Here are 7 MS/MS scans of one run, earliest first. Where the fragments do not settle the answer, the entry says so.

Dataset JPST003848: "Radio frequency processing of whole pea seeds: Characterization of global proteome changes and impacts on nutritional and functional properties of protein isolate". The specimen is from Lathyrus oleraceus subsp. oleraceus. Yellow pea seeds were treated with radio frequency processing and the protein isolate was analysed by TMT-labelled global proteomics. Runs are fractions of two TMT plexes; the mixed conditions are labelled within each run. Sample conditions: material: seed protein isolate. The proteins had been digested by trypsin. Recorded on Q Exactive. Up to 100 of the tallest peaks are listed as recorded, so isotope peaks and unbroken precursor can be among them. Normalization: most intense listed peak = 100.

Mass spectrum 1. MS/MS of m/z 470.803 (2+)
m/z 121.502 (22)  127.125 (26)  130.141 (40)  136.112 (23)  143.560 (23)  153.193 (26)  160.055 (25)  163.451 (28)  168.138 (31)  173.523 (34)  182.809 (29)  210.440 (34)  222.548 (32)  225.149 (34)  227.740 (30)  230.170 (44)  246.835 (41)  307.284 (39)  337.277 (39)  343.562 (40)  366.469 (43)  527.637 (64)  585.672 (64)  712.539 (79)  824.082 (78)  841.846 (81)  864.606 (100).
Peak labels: no assignments
Peptide candidates: no reliable match

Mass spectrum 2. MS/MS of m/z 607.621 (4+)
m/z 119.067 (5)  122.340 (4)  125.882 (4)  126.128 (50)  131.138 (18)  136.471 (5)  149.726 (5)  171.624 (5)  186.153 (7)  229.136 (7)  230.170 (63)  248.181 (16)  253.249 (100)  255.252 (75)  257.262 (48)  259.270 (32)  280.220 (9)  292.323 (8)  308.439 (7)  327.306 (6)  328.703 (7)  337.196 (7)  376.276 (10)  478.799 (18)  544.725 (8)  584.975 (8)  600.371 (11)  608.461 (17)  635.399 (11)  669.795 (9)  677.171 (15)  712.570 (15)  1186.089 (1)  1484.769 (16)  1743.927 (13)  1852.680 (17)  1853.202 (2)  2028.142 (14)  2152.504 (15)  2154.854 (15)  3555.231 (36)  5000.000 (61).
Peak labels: no assignments
Peptide candidates: no reliable match

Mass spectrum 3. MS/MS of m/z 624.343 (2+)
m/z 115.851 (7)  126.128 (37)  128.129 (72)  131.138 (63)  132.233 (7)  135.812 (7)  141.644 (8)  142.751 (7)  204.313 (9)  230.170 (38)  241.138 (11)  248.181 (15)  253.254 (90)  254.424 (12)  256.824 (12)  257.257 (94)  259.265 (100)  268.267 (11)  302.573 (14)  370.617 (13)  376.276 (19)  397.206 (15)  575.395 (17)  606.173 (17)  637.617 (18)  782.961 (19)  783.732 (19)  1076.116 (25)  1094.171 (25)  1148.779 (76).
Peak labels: no assignments
Peptide candidates: no peptide assigned

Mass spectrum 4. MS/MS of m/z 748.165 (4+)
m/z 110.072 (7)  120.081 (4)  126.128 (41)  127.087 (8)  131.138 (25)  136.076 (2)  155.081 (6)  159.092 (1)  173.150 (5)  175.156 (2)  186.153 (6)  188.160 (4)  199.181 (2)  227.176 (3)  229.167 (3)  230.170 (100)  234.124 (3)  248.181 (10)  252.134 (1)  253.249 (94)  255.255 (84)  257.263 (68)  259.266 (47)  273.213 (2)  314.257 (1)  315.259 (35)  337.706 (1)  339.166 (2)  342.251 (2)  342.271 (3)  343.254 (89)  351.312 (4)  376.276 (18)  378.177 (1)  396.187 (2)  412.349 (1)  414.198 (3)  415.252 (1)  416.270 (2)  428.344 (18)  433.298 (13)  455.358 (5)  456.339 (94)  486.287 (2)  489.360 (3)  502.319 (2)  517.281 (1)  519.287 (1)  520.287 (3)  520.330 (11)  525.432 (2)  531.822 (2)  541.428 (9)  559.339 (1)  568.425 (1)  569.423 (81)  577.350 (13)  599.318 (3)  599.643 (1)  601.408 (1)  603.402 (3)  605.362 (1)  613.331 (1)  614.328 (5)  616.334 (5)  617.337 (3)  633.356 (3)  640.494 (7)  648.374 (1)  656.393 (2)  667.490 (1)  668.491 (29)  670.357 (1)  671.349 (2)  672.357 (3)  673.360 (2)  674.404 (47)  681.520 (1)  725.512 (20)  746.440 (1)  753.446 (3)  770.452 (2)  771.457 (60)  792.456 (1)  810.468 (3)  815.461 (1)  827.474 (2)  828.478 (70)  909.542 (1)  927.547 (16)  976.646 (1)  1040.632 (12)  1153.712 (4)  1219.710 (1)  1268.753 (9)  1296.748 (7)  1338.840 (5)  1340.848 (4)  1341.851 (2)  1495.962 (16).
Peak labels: no assignments
Peptide candidates: not identified
Some peaks fit a peptide that may have been co-isolated: (+229.16)-LILVGPPGSGK(+229.16) [z=2] - y1 = 376.276 | y2 = 433.298 | b2 = 456.339 | y3 = 520.330 | b3 = 569.423 | y4 = 577.350 | b4 = 668.491 | y5 = 674.404 | b5 = 725.512 | y6 = 771.457 | y7 = 828.478 | y8 = 927.547 | y9 = 1040.632 | y10 = 1153.712

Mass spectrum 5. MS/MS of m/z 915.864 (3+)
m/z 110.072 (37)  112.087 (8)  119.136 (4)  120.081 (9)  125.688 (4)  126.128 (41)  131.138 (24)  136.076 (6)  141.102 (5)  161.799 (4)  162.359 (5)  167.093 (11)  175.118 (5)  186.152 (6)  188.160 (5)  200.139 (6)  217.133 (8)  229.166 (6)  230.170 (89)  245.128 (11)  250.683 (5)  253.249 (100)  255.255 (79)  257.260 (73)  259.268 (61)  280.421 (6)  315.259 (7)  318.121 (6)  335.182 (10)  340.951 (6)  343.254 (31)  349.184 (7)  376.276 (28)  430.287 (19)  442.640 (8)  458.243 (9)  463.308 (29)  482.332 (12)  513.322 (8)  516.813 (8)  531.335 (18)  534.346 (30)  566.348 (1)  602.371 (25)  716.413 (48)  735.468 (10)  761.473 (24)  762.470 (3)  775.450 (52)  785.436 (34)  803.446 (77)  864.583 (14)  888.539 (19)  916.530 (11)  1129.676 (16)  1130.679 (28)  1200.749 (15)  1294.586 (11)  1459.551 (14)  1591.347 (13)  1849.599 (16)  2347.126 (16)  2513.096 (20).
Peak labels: no assignments
Peptide candidates: not identified

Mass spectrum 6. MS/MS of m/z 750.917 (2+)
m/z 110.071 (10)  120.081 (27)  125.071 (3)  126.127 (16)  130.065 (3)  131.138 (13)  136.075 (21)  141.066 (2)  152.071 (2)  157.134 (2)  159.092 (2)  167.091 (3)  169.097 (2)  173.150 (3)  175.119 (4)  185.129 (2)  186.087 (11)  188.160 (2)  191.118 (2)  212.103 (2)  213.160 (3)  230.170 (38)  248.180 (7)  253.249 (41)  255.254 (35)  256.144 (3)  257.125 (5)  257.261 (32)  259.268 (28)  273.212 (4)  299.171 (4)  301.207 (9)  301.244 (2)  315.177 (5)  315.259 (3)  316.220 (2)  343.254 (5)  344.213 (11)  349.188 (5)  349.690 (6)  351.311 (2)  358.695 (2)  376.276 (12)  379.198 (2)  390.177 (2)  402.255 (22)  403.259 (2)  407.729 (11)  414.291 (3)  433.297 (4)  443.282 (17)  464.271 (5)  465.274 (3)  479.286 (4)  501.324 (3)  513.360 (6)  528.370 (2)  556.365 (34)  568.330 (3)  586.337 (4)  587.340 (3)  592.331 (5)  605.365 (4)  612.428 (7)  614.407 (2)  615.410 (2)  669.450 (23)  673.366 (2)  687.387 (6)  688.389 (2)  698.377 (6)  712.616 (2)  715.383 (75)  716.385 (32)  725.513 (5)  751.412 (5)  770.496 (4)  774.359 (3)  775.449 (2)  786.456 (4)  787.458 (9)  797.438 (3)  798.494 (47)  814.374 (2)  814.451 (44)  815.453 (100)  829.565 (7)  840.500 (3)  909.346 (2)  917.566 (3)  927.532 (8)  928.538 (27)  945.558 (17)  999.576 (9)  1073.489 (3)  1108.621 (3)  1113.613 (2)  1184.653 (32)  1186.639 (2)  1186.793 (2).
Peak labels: no assignments
Peptide candidates: unidentified

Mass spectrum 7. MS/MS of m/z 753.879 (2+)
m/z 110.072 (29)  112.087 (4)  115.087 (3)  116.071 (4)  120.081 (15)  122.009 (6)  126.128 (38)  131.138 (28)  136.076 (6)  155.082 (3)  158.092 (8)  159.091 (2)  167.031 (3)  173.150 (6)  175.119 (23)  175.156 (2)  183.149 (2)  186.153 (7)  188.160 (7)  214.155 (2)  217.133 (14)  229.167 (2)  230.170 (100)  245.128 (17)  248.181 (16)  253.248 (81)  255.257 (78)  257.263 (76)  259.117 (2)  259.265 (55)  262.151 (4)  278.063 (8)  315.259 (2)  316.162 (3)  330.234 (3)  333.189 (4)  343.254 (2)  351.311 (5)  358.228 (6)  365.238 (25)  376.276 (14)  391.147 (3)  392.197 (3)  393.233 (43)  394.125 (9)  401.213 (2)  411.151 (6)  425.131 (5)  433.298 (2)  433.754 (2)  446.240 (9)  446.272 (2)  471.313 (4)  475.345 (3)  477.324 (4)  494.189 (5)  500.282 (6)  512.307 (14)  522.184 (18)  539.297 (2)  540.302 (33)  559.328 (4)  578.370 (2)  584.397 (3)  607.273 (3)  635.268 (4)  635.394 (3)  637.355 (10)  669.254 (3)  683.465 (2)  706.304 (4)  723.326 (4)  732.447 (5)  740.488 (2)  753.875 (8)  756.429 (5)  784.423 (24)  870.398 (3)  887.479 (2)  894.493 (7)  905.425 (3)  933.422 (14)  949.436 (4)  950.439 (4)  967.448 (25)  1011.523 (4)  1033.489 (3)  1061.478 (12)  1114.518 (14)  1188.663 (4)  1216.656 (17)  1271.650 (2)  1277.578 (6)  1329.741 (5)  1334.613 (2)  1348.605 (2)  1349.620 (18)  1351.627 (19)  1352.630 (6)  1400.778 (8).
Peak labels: y1 +R = 175.119 | y2 +S = 262.151 | y3 +A = 333.189 | y4 +I = 446.272 | y6 +C[+45.9877]Q = 723.326 | y7 +F = 870.398 | y8 +P = 967.448 | y9 +F = 1114.518 | b1 +[+229.1629]-Y = 393.233 | b2 +F = 540.302 | b3 +P = 637.355 | b4 +F = 784.423 | b5 +C[+45.9877] = 933.422 | b6 +Q = 1061.478 | y1-NH3 = 158.092 | y3-NH3 = 316.162 | y6-NH3 = 706.304 | y8-H2O = 949.436 | a1 = 365.238 | a2 = 512.307 | a4 = 756.429 | a5 = 905.425 | a6 = 1033.489 | precursor^2+ = 753.875 | int C[+45.9877]QI = 391.147 | int FPF = 392.197 | int PFC[+45.9877] = 394.125 | int FC[+45.9877]Q = 425.131 | int PFC[+45.9877]Q = 522.184 | int PFC[+45.9877]QI = 635.268 | immonium R-NH3 = 112.087 | immonium F = 120.081 | immonium Y = 136.076 | tag ion = 230.170 | reporter = 126.128 | reporter = 131.138 | y8-H2O iso1 = 950.439
Peptide candidates:
  [+229.1629]-YFPFC[+45.9877]QIASR | 0.90